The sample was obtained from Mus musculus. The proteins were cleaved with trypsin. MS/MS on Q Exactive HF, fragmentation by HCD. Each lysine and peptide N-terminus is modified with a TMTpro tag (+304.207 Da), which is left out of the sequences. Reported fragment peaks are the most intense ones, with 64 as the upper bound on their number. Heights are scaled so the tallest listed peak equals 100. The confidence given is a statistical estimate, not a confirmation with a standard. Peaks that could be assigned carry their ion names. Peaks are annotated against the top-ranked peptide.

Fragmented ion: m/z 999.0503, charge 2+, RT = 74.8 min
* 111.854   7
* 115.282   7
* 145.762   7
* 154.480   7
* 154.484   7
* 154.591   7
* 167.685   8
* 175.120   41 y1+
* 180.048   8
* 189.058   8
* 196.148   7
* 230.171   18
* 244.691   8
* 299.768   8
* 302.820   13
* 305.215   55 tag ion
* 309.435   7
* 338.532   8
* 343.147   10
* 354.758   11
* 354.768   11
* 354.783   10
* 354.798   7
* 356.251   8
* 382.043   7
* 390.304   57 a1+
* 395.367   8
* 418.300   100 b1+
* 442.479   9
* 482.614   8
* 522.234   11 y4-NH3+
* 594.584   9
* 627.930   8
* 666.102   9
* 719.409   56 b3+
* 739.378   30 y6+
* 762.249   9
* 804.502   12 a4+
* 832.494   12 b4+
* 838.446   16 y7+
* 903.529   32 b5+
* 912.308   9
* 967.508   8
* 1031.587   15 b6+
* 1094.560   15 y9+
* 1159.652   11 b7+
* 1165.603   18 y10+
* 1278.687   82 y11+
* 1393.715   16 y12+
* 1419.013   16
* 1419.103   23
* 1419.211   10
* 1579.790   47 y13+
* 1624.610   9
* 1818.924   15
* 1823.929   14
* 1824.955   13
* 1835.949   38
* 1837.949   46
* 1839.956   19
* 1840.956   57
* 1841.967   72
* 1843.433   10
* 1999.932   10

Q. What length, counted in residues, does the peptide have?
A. 14 residues.

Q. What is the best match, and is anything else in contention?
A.
#1 IWDLAQQVSLNSYR - confident

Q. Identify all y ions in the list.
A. y1, y6, y7, y9, y10, y11, y12 and y13.

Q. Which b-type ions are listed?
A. b1, b3, b4, b5, b6 and b7.

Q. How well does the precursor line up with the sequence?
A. The theoretical value, m/z 999.0424, yields a relative error of +7.9 ppm.

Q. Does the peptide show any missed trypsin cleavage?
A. Count: 0.